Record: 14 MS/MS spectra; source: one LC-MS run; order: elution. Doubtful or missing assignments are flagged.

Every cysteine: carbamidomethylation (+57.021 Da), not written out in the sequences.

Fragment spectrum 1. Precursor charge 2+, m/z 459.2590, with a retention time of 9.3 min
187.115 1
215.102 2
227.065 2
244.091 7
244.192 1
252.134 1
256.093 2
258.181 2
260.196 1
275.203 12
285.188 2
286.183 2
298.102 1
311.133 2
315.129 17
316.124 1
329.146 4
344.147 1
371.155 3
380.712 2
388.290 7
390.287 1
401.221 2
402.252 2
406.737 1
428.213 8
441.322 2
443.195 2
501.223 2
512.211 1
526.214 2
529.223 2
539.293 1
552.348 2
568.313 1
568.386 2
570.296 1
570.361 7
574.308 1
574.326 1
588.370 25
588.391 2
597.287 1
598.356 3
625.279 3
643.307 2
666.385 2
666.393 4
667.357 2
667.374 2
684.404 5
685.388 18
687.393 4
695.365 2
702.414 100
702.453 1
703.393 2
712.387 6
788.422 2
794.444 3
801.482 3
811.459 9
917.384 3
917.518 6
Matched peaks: none
First choice: not identified
Seems to contain ions of: DVNEALKK [z=2] - b_2 215.102, b_3 329.146, y_3 388.290, b_5 529.223, y_5 588.370, y_6 702.414, y_7 801.482

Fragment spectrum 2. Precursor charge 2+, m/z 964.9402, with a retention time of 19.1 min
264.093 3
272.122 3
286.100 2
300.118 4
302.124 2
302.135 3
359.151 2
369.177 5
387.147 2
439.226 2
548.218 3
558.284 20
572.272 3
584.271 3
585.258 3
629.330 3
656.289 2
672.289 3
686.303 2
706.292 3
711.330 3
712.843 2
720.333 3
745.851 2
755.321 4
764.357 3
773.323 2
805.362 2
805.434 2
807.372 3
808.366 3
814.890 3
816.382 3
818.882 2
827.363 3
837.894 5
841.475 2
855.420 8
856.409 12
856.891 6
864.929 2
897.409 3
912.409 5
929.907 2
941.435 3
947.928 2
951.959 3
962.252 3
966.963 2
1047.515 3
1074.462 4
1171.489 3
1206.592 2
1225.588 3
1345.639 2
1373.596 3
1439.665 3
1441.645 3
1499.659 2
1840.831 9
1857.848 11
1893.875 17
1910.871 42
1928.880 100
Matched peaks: none
First choice: no reliable match

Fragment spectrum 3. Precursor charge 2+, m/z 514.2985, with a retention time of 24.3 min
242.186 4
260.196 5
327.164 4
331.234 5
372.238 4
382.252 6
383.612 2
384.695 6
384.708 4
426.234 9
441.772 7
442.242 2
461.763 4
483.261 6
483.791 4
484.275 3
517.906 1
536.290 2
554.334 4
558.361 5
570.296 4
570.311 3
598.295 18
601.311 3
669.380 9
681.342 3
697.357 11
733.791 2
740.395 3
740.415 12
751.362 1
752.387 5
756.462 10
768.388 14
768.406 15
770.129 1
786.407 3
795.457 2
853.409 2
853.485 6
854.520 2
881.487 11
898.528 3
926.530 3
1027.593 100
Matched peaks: none
First choice: unidentified

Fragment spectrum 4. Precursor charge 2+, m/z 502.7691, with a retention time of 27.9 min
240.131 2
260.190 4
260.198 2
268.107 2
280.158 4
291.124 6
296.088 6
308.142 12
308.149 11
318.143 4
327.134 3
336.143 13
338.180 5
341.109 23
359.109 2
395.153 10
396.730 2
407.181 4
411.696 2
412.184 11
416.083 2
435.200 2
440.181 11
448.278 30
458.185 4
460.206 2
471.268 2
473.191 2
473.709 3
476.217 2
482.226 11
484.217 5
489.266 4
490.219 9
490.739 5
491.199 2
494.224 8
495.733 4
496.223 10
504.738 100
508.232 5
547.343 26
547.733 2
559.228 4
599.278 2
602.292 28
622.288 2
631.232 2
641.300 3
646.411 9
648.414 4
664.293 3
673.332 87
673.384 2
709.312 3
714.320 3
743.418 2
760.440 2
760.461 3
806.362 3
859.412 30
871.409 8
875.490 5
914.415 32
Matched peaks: none
First choice: no confident match

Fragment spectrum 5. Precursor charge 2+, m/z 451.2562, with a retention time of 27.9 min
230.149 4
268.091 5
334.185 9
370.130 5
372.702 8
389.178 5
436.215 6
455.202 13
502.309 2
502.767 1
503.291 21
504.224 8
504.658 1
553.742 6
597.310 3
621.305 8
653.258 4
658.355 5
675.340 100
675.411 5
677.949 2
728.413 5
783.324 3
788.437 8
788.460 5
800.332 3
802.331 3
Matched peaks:
  503.291 y_4
  675.340 y_6
  788.437 y_7
First choice: ILGDNTIR
Reliability: possible, 50%
Alternative assignments: -

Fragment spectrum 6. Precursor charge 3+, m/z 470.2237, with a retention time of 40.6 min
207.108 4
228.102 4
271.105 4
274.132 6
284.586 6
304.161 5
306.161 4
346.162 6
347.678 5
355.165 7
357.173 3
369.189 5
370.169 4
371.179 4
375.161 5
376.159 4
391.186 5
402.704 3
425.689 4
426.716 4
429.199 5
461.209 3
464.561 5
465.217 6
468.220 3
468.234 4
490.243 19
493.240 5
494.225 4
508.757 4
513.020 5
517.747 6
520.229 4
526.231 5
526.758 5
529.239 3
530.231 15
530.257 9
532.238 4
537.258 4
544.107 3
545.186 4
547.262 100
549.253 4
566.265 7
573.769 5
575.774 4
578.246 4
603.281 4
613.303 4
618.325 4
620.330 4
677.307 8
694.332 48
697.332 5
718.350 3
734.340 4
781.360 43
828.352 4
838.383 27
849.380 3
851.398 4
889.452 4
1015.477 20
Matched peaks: none
First choice: not identified

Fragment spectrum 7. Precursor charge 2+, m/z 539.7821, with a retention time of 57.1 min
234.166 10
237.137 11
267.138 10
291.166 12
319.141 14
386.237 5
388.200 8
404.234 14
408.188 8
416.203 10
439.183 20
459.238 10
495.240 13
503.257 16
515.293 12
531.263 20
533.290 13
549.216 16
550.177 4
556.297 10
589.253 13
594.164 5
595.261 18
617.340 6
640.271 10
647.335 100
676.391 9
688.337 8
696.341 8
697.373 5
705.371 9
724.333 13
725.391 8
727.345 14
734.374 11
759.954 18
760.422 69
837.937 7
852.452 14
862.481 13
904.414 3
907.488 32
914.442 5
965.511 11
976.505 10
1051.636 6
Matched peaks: none
First choice: no peptide assigned

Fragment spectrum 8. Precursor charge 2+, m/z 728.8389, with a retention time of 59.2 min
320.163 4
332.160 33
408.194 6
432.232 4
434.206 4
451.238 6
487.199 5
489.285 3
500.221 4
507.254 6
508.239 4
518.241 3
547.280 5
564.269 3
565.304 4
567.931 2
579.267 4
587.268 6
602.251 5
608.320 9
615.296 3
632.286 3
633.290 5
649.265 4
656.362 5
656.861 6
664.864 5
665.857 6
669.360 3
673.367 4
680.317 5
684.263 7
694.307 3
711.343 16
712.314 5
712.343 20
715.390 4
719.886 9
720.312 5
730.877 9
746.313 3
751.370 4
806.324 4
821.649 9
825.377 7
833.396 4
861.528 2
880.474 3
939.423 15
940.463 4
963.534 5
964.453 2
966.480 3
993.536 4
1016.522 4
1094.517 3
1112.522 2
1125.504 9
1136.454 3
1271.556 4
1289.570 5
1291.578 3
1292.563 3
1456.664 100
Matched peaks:
  711.343 y_6
  1125.504 b_11
  694.307 y_6-NH3
  1292.563 b_13-H2O
  720.312 prec-NH3^2
  1456.664 prec
First choice: TGQAPGFSYTDANK
Reliability: possible, 40%
Alternative assignments: -

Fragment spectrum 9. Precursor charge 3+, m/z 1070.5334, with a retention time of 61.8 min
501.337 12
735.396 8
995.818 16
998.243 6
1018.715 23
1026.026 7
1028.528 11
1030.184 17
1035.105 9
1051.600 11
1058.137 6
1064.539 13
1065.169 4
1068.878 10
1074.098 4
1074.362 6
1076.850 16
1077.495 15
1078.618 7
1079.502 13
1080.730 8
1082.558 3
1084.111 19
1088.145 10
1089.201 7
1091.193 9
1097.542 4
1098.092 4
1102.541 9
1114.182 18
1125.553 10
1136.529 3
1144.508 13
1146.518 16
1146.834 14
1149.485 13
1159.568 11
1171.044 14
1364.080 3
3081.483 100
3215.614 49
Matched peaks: none
First choice: none found

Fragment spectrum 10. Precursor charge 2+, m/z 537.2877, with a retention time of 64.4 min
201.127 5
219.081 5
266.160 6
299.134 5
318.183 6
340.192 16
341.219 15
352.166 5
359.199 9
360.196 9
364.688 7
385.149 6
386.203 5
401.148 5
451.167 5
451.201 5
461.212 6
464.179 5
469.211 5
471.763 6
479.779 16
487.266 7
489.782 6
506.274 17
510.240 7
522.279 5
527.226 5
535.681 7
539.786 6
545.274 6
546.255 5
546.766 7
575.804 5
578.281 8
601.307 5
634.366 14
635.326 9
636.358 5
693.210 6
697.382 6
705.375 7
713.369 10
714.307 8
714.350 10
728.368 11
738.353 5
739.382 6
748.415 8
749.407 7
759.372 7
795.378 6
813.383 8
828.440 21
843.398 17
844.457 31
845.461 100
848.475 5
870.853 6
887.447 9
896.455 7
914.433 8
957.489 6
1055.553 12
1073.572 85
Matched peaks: none
First choice: no reliable match

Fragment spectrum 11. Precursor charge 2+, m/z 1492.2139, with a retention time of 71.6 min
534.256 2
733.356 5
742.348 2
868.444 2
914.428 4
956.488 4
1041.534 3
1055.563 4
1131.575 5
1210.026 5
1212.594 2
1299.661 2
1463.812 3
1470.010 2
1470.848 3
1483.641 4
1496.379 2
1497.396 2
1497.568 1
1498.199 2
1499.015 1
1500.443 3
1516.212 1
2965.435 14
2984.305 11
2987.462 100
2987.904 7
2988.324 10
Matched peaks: none
First choice: no confident match

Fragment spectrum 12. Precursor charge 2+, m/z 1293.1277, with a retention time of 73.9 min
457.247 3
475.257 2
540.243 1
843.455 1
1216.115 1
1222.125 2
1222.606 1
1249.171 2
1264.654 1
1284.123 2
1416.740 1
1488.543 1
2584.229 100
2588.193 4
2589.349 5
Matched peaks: none
First choice: unassigned

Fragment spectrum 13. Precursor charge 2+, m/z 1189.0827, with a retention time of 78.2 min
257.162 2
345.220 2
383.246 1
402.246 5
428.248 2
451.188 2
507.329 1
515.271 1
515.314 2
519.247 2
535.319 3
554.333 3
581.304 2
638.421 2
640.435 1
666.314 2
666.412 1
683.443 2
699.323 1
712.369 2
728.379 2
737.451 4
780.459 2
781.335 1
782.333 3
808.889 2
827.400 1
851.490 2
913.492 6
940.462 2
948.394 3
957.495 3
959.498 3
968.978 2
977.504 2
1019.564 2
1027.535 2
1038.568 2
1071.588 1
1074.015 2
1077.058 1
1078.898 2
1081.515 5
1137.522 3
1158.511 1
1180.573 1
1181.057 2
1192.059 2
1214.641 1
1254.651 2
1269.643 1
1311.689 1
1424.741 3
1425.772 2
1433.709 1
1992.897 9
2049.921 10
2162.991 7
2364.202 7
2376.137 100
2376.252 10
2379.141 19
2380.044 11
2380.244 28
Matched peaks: none
First choice: unknown

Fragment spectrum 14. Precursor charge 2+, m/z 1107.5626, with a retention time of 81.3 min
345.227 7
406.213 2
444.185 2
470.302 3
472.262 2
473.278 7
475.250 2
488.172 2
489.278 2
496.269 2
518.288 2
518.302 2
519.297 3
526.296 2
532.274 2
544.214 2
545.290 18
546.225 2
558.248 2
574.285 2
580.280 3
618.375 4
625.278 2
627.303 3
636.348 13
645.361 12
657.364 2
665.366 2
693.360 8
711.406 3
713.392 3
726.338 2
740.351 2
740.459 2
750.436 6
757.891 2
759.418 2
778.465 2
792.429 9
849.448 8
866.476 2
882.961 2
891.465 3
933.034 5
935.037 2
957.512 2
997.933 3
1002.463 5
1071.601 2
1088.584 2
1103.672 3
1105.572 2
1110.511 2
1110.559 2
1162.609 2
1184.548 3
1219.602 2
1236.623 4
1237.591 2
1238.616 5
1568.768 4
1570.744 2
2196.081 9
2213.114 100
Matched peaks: none
First choice: no confident match
Seems to contain ions of: GFDLLVFGQGAGGNMIYQGLR [z=2] - y_3 345.227, y_5 636.348, b_6 645.361, b_7 792.429, b_8 849.448, b_11 1105.572, y_12 1236.623, y_15 1568.768

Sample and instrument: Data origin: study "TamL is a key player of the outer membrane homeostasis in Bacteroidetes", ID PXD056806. Source organism: Flavobacterium johnsoniae. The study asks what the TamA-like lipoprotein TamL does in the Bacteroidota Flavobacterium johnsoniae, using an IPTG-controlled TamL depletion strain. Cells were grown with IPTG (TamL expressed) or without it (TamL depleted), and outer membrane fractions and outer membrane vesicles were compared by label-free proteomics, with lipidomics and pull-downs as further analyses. Recorded for this sample: medium: CYE medium. Digestion enzyme: trypsin. Instrument of acquisition: timsTOF Pro.